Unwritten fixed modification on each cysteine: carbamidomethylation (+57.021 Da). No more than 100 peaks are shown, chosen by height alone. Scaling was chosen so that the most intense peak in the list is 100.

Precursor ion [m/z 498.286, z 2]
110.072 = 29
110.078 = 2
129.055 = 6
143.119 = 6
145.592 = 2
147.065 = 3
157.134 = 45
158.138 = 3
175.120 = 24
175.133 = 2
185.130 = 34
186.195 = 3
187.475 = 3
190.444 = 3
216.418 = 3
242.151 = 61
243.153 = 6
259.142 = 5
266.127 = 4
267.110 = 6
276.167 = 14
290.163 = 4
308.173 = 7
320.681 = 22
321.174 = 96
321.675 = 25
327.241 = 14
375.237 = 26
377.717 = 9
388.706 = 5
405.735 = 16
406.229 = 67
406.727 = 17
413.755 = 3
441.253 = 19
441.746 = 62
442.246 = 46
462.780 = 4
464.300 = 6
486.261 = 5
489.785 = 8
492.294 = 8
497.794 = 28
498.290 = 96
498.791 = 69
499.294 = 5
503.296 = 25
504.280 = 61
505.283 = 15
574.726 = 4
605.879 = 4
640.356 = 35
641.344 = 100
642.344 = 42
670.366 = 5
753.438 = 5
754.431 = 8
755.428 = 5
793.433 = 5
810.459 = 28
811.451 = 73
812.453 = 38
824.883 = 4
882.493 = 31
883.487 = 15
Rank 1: LAGLHQ[Deamidated]VTR, firm, 99%
Modified residues: deamidation on Q6
Explained intensity: 81%
Source protein: Ribonuclease P protein subunit p25 (RPP25, Q9BUL9)
Protein positions: 88-96
Neutral mass: 994.557 Da
What each peak is: 110.072 immonium H, 157.134 a2, 158.138 a2 isotope, 175.120 y1, 185.130 b2, 242.151 b3, 243.153 b3 isotope, 259.142 y2-NH3, 267.110 internal-HQ[Deamidated], 276.167 y2, 308.173 internal-GLH, 321.174 y5²⁺, 321.675 y5²⁺ isotope, 375.237 y3, 377.717 y6²⁺, 406.229 y7²⁺, 406.727 y7²⁺ isotope, 441.746 y8²⁺, 442.246 y8²⁺ isotope, 464.300 a5, 486.261 y4-H2O, 489.785 prec-NH3²⁺, 492.294 b5, 498.290 prec²⁺, 498.791 prec²⁺ isotope, 499.294 prec²⁺ 2nd isotope, 504.280 y4, 505.283 y4 isotope, 641.344 y5, 642.344 y5 isotope, 754.431 y6, 755.428 y6 isotope, 793.433 y7-H2O, 811.451 y7, 812.453 y7 isotope, 882.493 y8

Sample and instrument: Sample from Homo sapiens. Proteins were cut into peptides with trypsin. The fragments were produced by HCD.